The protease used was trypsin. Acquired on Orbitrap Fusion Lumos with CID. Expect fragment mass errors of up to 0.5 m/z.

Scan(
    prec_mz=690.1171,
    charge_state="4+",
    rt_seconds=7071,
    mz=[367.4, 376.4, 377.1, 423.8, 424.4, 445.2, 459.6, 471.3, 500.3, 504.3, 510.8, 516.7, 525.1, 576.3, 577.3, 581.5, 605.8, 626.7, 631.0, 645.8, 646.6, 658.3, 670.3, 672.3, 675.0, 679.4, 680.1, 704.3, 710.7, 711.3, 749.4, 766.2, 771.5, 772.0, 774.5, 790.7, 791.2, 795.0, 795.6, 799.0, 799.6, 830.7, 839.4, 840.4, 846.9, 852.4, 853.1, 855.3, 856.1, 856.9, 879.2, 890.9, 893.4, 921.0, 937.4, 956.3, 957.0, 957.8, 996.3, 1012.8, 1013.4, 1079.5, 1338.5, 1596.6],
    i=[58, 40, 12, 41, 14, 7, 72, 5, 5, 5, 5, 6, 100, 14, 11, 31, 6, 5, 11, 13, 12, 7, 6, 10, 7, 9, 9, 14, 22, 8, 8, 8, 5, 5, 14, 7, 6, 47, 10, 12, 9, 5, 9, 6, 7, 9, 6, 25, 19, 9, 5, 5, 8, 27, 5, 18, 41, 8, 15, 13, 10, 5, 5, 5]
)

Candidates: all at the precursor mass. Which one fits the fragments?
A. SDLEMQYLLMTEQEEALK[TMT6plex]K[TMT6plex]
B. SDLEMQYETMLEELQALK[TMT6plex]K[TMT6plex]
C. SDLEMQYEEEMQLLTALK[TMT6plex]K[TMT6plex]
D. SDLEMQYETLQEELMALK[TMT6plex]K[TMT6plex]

Best fit: D

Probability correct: 99%
Identified fragments:
367.4	y2++
376.4	y1
423.8	y3++
445.2	b4
459.6	y4++
516.7	y9+++
525.1	y5++
576.3	b5
581.5	y6++
605.8	b10++
704.3	b6
710.7	y8++
772.0	y15+++
774.5	y9++
799.0	b13++
839.4	a7
855.3	b14++
921.0	b15++
956.3	b16++
996.3	b8
1012.8	b17++
1079.5	b9-H2O
1338.5	b11
1596.6	b13